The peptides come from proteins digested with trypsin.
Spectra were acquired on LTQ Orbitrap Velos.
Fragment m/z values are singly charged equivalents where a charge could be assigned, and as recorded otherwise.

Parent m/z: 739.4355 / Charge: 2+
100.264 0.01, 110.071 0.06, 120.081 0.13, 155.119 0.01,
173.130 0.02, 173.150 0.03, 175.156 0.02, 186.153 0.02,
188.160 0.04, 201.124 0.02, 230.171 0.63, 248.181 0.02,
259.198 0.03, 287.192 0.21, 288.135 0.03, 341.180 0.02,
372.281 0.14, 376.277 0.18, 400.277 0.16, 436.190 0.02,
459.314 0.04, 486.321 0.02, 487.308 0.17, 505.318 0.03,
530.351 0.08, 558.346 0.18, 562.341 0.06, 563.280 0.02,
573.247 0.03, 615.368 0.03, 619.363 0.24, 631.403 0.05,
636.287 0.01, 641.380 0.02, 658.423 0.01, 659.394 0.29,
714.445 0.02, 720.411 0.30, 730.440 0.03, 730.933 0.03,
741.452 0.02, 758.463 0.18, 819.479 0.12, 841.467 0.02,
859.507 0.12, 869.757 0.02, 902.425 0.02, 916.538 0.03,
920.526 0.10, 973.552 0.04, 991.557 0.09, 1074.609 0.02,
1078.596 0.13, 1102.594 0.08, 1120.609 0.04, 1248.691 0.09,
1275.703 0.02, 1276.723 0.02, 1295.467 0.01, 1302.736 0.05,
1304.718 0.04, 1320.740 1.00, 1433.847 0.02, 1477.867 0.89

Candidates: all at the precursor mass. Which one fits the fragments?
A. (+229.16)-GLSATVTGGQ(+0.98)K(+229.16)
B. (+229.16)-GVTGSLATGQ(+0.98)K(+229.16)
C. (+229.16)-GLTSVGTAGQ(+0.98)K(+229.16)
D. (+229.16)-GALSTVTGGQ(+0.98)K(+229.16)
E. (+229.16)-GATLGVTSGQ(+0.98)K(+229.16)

A ((+229.16)-GLSATVTGGQ(+0.98)K(+229.16)). Matched b and y ions by option: 19 for A, 9 for B, 9 for C, 15 for D and 7 for E.

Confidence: 99%
Peak annotations: {"376.28": "y1 +K(+229.16)", "505.32": "y2 +Q(+0.98)", "562.34": "y3 +G", "619.36": "y4 +G", "720.41": "y5 +T", "819.48": "y6 +V", "920.53": "y7 +T", "991.56": "y8 +A", "1078.60": "y9 +S", "287.19": "b1 +(+229.16)-G", "400.28": "b2 +L", "487.31": "b3 +S", "558.35": "b4 +A", "659.39": "b5 +T", "758.46": "b6 +V", "859.51": "b7 +T", "916.54": "b8 +G", "973.55": "b9 +G", "1102.59": "b10 +Q(+0.98)", "641.38": "b5-H2O", "259.20": "a1", "372.28": "a2", "459.31": "a3", "530.35": "a4", "631.40": "a5", "1477.87": "precursor", "173.13": "internal LS-CO", "201.12": "internal LS", "230.17": "intact tag"}